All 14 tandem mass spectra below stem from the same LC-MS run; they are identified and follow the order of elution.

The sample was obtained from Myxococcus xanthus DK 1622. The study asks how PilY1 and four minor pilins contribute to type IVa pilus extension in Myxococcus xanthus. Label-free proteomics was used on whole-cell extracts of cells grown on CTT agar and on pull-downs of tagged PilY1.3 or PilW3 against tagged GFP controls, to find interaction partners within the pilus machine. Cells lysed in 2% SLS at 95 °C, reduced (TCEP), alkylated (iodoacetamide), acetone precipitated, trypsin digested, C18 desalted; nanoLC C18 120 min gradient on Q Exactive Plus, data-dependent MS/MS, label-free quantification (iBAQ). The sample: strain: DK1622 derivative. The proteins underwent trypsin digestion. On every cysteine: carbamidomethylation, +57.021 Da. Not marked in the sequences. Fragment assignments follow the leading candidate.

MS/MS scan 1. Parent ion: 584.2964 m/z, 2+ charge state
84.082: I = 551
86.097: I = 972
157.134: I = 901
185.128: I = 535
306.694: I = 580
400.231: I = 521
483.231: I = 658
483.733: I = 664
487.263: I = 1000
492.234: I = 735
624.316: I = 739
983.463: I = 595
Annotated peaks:
mz,ion
400.231,y3
487.263,y4
624.316,y5
983.463,y9
492.234,y9++
185.128,b2
483.231,y9-H2O++
157.134,a2
86.097,imm. L/I
483.733,y9-H2O++ M+1
Matches: {"ALGTSNHSPQR": "90%"}
Backbone bonds with an ion: 4 of 10; Organism: Myxococcus xanthus; Residues the ladder does not order: A1-L2, G3-N6, P9-R11

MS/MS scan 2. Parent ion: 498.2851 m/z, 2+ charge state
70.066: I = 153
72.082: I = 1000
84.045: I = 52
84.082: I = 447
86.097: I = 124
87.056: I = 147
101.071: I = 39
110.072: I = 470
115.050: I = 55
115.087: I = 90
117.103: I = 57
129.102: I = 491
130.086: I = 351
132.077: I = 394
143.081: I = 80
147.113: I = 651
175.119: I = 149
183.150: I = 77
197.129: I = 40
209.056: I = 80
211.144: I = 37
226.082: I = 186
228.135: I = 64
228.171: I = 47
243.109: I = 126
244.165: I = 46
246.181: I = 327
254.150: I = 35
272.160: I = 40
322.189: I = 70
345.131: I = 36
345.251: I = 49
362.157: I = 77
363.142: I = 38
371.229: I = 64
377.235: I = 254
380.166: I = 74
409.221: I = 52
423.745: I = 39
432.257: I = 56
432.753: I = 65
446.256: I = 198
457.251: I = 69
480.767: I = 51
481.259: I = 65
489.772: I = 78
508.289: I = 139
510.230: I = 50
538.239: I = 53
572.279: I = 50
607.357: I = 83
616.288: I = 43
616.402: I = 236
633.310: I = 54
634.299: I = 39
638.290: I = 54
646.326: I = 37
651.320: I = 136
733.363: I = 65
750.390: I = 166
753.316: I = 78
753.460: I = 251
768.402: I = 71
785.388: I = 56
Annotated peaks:
mz,ion
147.113,y1
246.181,y2
345.251,y3
616.402,y6
753.460,y7
377.235,y7++
243.109,b2
380.166,b3
538.239,b5
651.320,b6
750.390,b7
129.102,y1-H2O
130.086,y1-NH3
228.171,y2-H2O
432.257,y8-H2O++
432.753,y8-NH3++
226.082,b2-NH3
362.157,b3-H2O
363.142,b3-NH3
633.310,b6-H2O
634.299,b6-NH3
733.363,b7-NH3
87.056,a1
489.772,p-NH3++
254.150,int GTL-H2O
272.160,int GTL
371.229,int GTLV
409.221,int HGTL
72.082,imm. V
84.045,imm. Q-NH3
84.082,imm. K-NH3
86.097,imm. L/I
101.071,imm. Q
110.072,imm. H
Matches: {"NQHGTLVVK": "99%"}
Backbone bonds with an ion: 6 of 8; Organism: Myxococcus xanthus; Residues the ladder does not order: N1-Q2, G4-T5

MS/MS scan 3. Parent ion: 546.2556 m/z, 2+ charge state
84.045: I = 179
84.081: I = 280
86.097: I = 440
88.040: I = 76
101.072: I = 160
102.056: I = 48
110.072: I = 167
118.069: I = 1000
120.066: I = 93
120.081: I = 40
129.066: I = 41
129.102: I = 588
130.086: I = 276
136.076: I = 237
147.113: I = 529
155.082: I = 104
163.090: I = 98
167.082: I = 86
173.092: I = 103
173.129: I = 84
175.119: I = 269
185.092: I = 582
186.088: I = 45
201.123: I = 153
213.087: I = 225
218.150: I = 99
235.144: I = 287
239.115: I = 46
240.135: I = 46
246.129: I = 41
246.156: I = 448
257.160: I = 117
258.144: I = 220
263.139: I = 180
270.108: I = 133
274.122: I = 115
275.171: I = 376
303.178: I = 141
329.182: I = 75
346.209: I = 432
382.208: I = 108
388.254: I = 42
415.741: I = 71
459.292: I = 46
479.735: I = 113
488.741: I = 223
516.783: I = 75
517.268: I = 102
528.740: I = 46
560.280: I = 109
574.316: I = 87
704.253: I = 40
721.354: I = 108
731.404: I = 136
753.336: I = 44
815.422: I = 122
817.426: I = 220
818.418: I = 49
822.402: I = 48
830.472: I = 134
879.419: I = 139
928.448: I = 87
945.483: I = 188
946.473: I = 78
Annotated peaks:
mz,ion
147.113,y1
275.171,y2
388.254,y3
459.292,y4
574.316,y5
721.354,y6
822.402,y7
879.419,y8
488.741,y9++
213.087,b2
270.108,b3
704.253,b7
129.102,y1-H2O
130.086,y1-NH3
257.160,y2-H2O
258.144,y2-NH3
815.422,y8-CH4SO
479.735,y9-H2O++
753.336,b8-CH4SO
88.040,a1
185.092,a2
84.045,imm. Q-NH3
84.081,imm. K-NH3
86.097,imm. L/I
101.072,imm. Q
Matches: {"DPGTM(+15.99)DAIQK": "99%"}
Backbone bonds with an ion: 9 of 9; Organism: Myxococcus xanthus; Residues the ladder does not order: none

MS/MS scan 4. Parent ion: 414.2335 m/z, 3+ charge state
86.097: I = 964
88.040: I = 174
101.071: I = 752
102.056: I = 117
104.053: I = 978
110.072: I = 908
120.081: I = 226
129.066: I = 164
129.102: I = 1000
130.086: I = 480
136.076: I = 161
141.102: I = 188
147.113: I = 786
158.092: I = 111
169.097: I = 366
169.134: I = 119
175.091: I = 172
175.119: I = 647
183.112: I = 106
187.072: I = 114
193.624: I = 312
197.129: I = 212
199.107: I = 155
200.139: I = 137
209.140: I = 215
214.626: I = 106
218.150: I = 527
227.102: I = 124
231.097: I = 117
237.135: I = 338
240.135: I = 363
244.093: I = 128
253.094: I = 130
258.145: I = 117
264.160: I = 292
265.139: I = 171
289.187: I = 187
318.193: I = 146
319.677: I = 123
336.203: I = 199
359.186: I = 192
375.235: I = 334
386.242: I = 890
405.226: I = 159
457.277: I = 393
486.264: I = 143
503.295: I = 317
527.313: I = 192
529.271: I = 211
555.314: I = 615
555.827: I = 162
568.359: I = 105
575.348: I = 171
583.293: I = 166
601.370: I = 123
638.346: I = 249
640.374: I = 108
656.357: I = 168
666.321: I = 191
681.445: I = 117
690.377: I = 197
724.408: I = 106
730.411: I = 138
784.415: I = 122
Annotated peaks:
mz,ion
147.113,y1
218.150,y2
289.187,y3
386.242,y4
193.624,y4++
457.277,y5
359.186,b3
656.357,b6
784.415,b7
129.102,y1-H2O
130.086,y1-NH3
200.139,y2-H2O
638.346,b6-H2O
319.677,b6-H2O++
175.091,a2
240.135,int APA
101.071,imm. Q
104.053,imm. M
Matches: {"MARPVTQAPAAK": "99%"}
Backbone bonds with an ion: 7 of 11; Residues the ladder does not order: M1-R3, P4-T6

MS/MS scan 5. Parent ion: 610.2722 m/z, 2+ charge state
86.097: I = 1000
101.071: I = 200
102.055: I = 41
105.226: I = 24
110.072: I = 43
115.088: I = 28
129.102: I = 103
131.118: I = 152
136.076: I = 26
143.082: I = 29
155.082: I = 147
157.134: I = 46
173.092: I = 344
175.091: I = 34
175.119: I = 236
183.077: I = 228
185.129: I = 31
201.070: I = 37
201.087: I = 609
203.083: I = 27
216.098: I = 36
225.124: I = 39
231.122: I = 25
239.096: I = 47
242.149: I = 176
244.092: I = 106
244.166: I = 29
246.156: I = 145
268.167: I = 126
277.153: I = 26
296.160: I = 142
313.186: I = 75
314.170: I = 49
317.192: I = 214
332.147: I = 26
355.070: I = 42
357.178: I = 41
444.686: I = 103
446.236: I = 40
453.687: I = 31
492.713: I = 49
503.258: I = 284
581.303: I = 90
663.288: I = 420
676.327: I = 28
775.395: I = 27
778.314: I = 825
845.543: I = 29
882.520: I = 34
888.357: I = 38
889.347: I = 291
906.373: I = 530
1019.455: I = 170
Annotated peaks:
mz,ion
175.119,y1
246.156,y2
317.192,y3
446.236,y4
503.258,y5
663.288,y6
332.147,y6++
778.314,y7
906.373,y8
453.687,y8++
1019.455,y9
201.087,b2
314.170,b3
888.357,y8-H2O
889.347,y8-NH3
444.686,y8-H2O++
183.077,b2-H2O
296.160,b3-H2O
102.055,a1
173.092,a2
115.088,int AA-CO
143.082,int AA
157.134,int AL-CO
185.129,int AL
216.098,int QD-CO
242.149,int LQ
244.092,int QD
313.186,int ALQ
357.178,int LQD
86.097,imm. L/I
101.071,imm. Q
Matches: {"EALQDCGEAAR": "99%"}
Backbone bonds with an ion: 9 of 10; Organism: Myxococcus xanthus; Residues the ladder does not order: E1-A2

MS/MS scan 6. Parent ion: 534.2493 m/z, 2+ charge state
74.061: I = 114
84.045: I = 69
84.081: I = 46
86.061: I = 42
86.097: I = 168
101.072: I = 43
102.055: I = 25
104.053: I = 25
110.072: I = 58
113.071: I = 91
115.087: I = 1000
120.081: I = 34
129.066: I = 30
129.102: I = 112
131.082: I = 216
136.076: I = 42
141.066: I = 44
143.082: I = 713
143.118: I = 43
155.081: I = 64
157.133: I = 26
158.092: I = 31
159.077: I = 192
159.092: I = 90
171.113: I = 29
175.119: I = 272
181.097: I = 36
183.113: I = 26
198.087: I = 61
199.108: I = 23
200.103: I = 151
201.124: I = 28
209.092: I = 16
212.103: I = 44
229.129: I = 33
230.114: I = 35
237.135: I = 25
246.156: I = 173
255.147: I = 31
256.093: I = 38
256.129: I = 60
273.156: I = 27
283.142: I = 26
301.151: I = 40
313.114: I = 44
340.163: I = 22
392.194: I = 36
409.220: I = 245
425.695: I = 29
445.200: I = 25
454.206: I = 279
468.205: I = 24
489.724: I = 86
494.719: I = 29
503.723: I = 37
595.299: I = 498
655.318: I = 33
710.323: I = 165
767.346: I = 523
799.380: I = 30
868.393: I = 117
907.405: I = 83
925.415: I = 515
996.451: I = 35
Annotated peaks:
mz,ion
175.119,y1
246.156,y2
409.220,y3
595.299,y4
710.323,y5
767.346,y6
868.393,y7
925.415,y8
996.451,y9
143.082,b2
200.103,b3
301.151,b4
158.092,y1-NH3
229.129,y2-NH3
392.194,y3-NH3
425.695,y7-H2O++
907.405,y8-H2O
454.206,y8-H2O++
489.724,y9-H2O++
283.142,b4-H2O
340.163,b5-H2O
115.087,a2
273.156,a4
101.072,int AG-CO
129.066,int AG
131.082,int GT-CO
141.066,int GT-H2O
159.077,int GT
212.103,int AGT-H2O
230.114,int AGT
74.061,imm. T
136.076,imm. Y
159.092,imm. W
Matches: {"AAGTGDWYAR": "99%"}
Backbone bonds with an ion: 9 of 9; Organism: Myxococcus xanthus; Residues the ladder does not order: none

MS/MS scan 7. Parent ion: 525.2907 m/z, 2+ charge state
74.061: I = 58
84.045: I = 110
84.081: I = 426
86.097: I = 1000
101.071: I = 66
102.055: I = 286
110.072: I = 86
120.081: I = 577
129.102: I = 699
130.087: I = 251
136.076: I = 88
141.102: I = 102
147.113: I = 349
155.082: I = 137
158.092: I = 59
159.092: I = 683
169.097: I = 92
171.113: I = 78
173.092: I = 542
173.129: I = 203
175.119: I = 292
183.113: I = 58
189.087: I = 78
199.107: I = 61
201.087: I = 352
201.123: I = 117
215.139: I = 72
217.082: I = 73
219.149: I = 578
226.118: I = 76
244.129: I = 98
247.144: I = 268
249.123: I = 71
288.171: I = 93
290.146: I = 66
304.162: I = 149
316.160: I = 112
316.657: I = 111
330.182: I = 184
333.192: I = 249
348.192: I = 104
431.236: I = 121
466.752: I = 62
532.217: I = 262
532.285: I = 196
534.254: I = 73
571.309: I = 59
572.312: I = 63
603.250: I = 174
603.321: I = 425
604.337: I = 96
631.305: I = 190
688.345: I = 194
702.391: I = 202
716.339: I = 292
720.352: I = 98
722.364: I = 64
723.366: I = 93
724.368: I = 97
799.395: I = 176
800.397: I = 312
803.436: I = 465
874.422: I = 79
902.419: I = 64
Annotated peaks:
mz,ion
175.119,y1
431.236,y4
532.285,y5
603.321,y6
702.391,y7
803.436,y8
247.144,b2
348.192,b3
158.092,y1-NH3
466.752,y9-H2O++
330.182,b3-H2O
219.149,a2
74.061,imm. T
84.045,imm. Q-NH3
101.071,imm. Q
120.081,imm. F
Matches: {"VFTVATGAQR": "99%"}
Backbone bonds with an ion: 6 of 9; Organism: Myxococcus xanthus; Residues the ladder does not order: V1-F2, G7-Q9

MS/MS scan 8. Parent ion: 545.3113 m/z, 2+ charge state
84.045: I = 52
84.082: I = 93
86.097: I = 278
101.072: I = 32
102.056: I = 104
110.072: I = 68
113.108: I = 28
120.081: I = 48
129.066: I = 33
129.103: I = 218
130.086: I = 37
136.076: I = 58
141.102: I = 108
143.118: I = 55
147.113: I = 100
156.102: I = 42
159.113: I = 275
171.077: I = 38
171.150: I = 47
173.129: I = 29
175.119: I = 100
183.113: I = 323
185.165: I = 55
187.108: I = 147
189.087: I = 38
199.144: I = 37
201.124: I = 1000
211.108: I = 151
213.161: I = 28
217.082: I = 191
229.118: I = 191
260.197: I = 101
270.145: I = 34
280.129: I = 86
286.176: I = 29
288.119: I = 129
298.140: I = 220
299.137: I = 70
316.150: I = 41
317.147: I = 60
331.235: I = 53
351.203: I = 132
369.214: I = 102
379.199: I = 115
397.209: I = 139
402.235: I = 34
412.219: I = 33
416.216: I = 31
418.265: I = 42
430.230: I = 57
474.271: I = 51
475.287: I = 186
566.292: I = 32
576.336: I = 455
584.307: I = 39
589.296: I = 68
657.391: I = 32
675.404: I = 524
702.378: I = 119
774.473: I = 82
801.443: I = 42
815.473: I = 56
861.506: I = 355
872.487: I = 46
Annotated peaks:
mz,ion
147.113,y1
260.197,y2
331.235,y3
418.265,y4
475.287,y5
576.336,y6
675.404,y7
774.473,y8
861.506,y9
229.118,b2
316.150,b3
129.103,y1-H2O
130.086,y1-NH3
657.391,y7-H2O
211.108,b2-H2O
298.140,b3-H2O
397.209,b4-H2O
102.056,a1
201.124,a2
159.113,int VS-CO
171.150,int VV-CO
187.108,int VS
199.144,int VV
286.176,int VSV
317.147,int TGSA
84.045,imm. E-H2O
84.082,imm. K-NH3
86.097,imm. L/I
Matches: {"EVSVVTGSALK": "99%"}
Backbone bonds with an ion: 9 of 10; Organism: Myxococcus xanthus; Residues the ladder does not order: E1-V2

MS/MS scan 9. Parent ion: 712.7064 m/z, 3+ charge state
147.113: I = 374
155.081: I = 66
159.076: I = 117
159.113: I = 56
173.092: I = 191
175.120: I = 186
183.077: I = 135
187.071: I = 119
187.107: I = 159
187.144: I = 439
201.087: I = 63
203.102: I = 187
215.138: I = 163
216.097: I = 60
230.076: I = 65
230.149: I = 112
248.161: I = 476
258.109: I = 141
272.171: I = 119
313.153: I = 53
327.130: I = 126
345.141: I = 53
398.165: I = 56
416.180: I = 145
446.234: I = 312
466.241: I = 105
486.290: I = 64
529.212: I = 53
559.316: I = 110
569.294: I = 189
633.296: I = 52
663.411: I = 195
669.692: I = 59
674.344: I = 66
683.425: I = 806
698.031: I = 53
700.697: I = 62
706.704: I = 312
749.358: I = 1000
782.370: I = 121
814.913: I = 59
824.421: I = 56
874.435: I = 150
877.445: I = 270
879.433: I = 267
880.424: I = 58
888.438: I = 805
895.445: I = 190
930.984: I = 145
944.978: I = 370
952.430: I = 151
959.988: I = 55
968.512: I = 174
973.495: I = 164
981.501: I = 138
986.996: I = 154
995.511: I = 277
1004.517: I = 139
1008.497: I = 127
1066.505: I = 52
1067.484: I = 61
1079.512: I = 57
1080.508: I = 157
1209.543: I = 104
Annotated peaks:
mz,ion
147.113,y1
248.161,y2
968.512,y18++
669.692,y19+++
201.087,b2
258.109,b3
345.141,b4
674.344,b13++
888.438,b17++
944.978,b18++
995.511,b19++
230.149,y2-H2O
183.077,b2-H2O
327.130,b4-H2O
814.913,b16-H2O++
879.433,b17-H2O++
986.996,b19-NH3++
173.092,a2
706.704,p-H2O+++
216.097,int AGS
Matches: {"EAGSGLATGRRQYEGIEITK": "90%"}
Backbone bonds with an ion: 8 of 19; Organism: Myxococcus xanthus; Residues the ladder does not order: G5-Y13, E14-E17

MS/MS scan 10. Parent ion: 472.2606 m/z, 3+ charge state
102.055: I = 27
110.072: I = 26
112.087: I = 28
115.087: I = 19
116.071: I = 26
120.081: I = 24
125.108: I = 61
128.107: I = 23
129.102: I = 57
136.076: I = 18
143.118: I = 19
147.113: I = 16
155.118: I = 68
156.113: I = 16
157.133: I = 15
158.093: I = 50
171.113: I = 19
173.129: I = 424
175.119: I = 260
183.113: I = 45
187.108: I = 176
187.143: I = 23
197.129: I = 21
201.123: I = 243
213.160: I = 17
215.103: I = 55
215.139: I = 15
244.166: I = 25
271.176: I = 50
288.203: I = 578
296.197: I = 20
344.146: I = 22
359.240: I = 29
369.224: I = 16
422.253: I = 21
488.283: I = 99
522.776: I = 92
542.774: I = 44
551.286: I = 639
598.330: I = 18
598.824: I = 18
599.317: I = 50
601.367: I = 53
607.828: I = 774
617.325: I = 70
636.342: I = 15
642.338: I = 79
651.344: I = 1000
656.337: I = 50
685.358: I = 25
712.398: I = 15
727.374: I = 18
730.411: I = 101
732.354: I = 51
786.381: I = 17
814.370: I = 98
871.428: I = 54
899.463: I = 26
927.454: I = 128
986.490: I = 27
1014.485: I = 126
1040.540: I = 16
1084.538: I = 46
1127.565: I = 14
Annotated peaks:
mz,ion
175.119,y1
288.203,y2
488.283,y4
617.325,y5
732.354,y6
522.776,y9++
551.286,y10++
607.828,y11++
651.344,y12++
201.123,b2
1127.565,b11
158.093,y1-NH3
271.176,y2-NH3
599.317,y5-H2O
871.428,y7-NH3
1084.538,y10-NH3
542.774,y10-NH3++
598.824,y11-H2O++
642.338,y12-H2O++
183.113,b2-H2O
296.197,b3-H2O
173.129,a2
143.118,int LG-CO
171.113,int LG
102.055,imm. E
112.087,imm. R-NH3
Matches: {"LSLGGVRDEAEIR": "99%"}
Backbone bonds with an ion: 9 of 12; Residues the ladder does not order: G5-R7, A10-E11
Probable co-eluting peptide: DVELEAIR [z=2] - b2 215.103, b3 344.146, y3 359.240, y5 601.367, y6 730.411

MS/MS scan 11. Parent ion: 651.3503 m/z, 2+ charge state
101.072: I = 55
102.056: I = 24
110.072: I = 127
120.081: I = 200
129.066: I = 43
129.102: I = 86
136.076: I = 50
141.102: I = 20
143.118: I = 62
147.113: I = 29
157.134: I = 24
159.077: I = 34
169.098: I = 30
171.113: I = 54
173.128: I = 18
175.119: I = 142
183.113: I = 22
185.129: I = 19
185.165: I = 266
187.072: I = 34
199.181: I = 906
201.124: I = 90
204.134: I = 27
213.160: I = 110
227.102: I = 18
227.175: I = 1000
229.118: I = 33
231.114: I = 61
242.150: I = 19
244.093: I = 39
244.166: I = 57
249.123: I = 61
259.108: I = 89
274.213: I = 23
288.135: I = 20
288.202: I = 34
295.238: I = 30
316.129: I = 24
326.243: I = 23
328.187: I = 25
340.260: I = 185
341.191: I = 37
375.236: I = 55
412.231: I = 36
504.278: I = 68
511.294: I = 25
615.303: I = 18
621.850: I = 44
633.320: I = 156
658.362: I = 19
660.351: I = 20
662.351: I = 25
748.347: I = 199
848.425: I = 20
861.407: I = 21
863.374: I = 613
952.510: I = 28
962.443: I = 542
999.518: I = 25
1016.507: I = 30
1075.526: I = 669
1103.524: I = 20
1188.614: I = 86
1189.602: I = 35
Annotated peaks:
mz,ion
175.119,y1
288.202,y2
375.236,y3
504.278,y4
633.320,y5
748.347,y6
863.374,y7
962.443,y8
1075.526,y9
1188.614,y10
227.175,b2
340.260,b3
199.181,a2
173.128,int SL-CO
183.113,int SL-H2O
185.165,int LV-CO
201.124,int SL
213.160,int LV
326.243,int LLV
328.187,int LVD
102.056,imm. E
Matches: {"ILLVDDEESLR": "99%"}
Backbone bonds with an ion: 10 of 10; Organism: Myxococcus xanthus; Residues the ladder does not order: none

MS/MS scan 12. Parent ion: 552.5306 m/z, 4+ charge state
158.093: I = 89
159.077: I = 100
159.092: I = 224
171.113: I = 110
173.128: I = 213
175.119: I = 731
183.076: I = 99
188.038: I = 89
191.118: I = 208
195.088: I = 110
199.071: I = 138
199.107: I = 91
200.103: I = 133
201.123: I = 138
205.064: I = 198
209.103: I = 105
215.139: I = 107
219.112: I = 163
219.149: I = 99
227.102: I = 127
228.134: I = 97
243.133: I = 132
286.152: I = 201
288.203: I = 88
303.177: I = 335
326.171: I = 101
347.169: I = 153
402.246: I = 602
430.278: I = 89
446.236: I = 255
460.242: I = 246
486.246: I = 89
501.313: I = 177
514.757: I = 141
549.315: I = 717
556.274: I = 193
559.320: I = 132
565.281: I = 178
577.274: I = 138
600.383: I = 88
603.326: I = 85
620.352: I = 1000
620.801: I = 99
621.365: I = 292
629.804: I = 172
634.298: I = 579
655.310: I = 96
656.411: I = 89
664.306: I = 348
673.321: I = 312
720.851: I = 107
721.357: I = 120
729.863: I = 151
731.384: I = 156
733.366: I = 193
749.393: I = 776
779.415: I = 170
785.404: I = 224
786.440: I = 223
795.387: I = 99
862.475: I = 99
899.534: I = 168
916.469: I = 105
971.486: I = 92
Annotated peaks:
mz,ion
175.119,y1
303.177,y2
402.246,y3
549.315,y4
620.352,y5
749.393,y6
862.475,y7
460.242,b4
785.404,b7
971.486,b8
486.246,b8++
514.757,b9++
565.281,b10++
629.804,b11++
673.321,b12++
729.863,b13++
158.093,y1-NH3
286.152,y2-NH3
603.326,y5-NH3
731.384,y6-H2O
556.274,b10-H2O++
620.801,b11-H2O++
664.306,b12-H2O++
720.851,b13-H2O++
159.077,int GT
173.128,int SL-CO
191.118,int AF-CO
195.088,int HG
199.107,int PE-CO
201.123,int SL
215.139,int LE-CO
219.112,int AF
227.102,int PE
228.134,int VQ
243.133,int LE
326.171,int PEV
159.092,imm. W
721.357,b13-H2O++ M+1
Matches: {"KHGHPEVWGTESLEAFVQR": "99%"}
Backbone bonds with an ion: 13 of 18; Organism: Myxococcus xanthus; Residues the ladder does not order: K1-H4, P5-V7

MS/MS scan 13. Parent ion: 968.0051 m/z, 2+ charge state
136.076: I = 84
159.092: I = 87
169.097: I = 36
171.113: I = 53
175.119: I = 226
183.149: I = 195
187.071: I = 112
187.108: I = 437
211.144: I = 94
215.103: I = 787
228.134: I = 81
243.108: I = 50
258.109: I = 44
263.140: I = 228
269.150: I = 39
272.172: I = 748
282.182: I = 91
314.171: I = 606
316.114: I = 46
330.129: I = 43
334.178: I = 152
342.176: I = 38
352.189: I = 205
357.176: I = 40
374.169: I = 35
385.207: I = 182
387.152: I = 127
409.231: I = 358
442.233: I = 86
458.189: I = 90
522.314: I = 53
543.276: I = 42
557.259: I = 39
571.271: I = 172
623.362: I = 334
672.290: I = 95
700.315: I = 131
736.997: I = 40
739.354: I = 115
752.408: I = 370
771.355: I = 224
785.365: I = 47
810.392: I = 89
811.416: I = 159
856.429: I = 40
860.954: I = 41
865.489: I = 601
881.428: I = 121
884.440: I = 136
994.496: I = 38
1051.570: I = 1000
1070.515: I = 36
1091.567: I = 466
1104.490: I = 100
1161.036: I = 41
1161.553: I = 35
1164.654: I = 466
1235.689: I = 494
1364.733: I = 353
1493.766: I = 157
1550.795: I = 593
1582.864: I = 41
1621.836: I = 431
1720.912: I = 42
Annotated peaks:
mz,ion
175.119,y1
272.172,y2
409.231,y3
522.314,y4
623.362,y5
752.408,y6
865.489,y7
1051.570,y8
1164.654,y9
1235.689,y10
1364.733,y11
1493.766,y12
1550.795,y13
1621.836,y14
811.416,y14++
1720.912,y15
860.954,y15++
215.103,b2
314.171,b3
385.207,b4
442.233,b5
571.271,b6
700.315,b7
771.355,b8
884.440,b9
1070.515,b10
187.108,a2
543.276,a6
171.113,int VA
187.071,int GE
228.134,int VAG
258.109,int AGE
316.114,int GEE
330.129,int EEA
357.176,int VAGE
387.152,int AGEE
159.092,imm. W
Matches: {"DVVAGEEALWLETLHPR": "99%"}
Backbone bonds with an ion: 15 of 16; Organism: Myxococcus xanthus; Residues the ladder does not order: D1-V2

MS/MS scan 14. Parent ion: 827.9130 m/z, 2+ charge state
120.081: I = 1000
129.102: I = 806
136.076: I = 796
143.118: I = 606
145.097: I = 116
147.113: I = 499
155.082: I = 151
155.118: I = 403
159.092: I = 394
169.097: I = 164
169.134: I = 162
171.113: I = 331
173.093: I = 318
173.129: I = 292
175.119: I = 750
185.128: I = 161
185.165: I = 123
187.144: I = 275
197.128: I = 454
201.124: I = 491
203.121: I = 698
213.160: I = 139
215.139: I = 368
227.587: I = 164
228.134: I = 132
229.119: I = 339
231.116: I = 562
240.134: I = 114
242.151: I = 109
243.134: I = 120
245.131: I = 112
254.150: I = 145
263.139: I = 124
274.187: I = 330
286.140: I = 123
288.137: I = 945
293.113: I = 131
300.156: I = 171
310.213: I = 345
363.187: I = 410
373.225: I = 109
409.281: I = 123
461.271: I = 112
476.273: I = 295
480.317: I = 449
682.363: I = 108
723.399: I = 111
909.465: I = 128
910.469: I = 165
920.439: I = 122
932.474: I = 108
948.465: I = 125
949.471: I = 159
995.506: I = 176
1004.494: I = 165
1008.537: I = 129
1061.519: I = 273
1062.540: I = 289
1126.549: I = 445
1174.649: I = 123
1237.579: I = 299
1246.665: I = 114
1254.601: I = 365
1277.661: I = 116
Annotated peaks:
mz,ion
147.113,y1
363.187,y3
476.273,y4
995.506,y9
1126.549,y10
1254.601,y11
231.116,b2
288.137,b3
129.102,y1-H2O
1237.579,y11-NH3
203.121,a2
120.081,imm. F
Matches: {"VMGIQMDASFVITDK": "99%"}
Backbone bonds with an ion: 8 of 14; Organism: Myxococcus xanthus; Residues the ladder does not order: V1-M2, D7-V11, T13-D14